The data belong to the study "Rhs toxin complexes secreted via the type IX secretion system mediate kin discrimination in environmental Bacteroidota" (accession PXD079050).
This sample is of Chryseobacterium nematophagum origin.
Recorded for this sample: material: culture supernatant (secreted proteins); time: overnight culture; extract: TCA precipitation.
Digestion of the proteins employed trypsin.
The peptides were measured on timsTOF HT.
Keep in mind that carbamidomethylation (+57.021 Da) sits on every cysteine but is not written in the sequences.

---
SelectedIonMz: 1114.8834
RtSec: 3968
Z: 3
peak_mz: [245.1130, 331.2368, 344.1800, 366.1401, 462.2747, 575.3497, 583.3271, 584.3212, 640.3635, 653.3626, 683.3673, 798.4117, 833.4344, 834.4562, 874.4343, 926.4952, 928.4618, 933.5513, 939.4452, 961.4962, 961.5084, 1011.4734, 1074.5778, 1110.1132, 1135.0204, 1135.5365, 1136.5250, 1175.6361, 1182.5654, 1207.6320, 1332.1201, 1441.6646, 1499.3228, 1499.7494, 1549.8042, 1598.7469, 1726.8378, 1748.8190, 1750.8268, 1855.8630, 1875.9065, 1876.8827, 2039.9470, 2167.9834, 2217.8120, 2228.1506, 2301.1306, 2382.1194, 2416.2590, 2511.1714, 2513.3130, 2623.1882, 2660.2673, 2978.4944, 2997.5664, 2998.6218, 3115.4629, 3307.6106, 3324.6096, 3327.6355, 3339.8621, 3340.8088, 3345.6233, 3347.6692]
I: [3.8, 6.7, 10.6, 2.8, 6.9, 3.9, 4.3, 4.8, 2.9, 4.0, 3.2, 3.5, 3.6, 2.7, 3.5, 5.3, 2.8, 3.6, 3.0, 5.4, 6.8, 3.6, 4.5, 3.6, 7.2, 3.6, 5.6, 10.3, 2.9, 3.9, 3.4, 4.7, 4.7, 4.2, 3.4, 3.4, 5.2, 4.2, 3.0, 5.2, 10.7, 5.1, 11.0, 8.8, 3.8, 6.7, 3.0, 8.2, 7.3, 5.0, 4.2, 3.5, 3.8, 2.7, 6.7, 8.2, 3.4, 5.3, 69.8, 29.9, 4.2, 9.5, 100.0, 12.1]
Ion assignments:
m/z 331.2368: y3
m/z 344.1800: int. ETL
m/z 462.2747: y4
m/z 575.3497: y5
m/z 683.3673: b6
m/z 798.4117: y13++
m/z 833.4344: y7
m/z 928.4618: y15++
m/z 961.4962: y8
m/z 1011.4734: b17-NH3++
m/z 1074.5778: y9
m/z 1135.0204: b19++
m/z 1175.6361: y10
m/z 1182.5654: b20-H2O++
m/z 1598.7469: b27++
m/z 1726.8378: y14
m/z 1855.8630: y15
m/z 1875.9065: b16
m/z 2167.9834: b18
m/z 2382.1194: b20
m/z 2660.2673: y22
m/z 3115.4629: y26
Likeliest peptide: QVLDNLTMEKSDLEMQYETLQEELMALK - 0.99
Formula: C143H236N34O51S3 | Calculated monoisotopic mass: 3341.6081 Da | Precursor error: +6.1 ppm | Backbone bonds with an ion: 14 of 27 | Protein match: Keratin, type I cytoskeletal 9 (KRT9, P35527) | Protein's organism: Homo sapiens | Precursor neutral mass: 3341.628 Da | Residues whose order the peaks leave open: Q1-V2, L3-L6, T7-L13, Y17-E18, A26-L27